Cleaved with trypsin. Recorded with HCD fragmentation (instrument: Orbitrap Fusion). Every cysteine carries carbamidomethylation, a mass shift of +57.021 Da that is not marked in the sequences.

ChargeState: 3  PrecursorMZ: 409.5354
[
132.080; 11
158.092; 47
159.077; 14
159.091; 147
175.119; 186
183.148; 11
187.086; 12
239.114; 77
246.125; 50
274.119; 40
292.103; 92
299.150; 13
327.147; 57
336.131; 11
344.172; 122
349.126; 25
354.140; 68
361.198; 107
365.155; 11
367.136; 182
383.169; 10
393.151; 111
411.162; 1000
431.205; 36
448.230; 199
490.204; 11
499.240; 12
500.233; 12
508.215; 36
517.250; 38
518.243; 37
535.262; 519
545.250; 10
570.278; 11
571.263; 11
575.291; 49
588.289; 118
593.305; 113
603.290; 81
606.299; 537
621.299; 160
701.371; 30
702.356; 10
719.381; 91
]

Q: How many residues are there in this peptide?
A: Its length is 11 residues.

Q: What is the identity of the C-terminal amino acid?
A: Arginine (R).

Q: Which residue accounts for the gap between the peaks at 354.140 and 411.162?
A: The interval measures 57.022 and matches glycine (G), residue mass 57.021.

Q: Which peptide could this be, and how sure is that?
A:
#1 HTDGPLASSWR	0.99

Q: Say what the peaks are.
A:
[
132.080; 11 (n/a)
158.092; 47 (y1-NH3)
159.077; 14 (int(AS))
159.091; 147 (Imm-W)
175.119; 186 (y1)
183.148; 11 (n/a)
187.086; 12 (n/a)
239.114; 77 (b2)
246.125; 50 (int(SW-CO))
274.119; 40 (int(SW))
292.103; 92 (n/a)
299.150; 13 (n/a)
327.147; 57 (n/a)
336.131; 11 (b3-H2O)
344.172; 122 (y2-NH3)
349.126; 25 (n/a)
354.140; 68 (b3)
361.198; 107 (y2)
365.155; 11 (n/a)
367.136; 182 (n/a)
383.169; 10 (a4)
393.151; 111 (b4-H2O)
411.162; 1000 (b4)
431.205; 36 (y3-NH3)
448.230; 199 (y3)
490.204; 11 (b5-H2O)
499.240; 12 (n/a)
500.233; 12 (n/a)
508.215; 36 (b5)
517.250; 38 (y4-H2O)
518.243; 37 (n/a)
535.262; 519 (y4)
545.250; 10 (n/a)
570.278; 11 (n/a)
571.263; 11 (n/a)
575.291; 49 (n/a)
588.289; 118 (y5-H2O)
593.305; 113 (a6)
603.290; 81 (b6-H2O)
606.299; 537 (y5)
621.299; 160 (b6)
701.371; 30 (y6-H2O)
702.356; 10 (y6-NH3)
719.381; 91 (y6)
]

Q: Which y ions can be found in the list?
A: y1, y2, y3, y4, y5 and y6.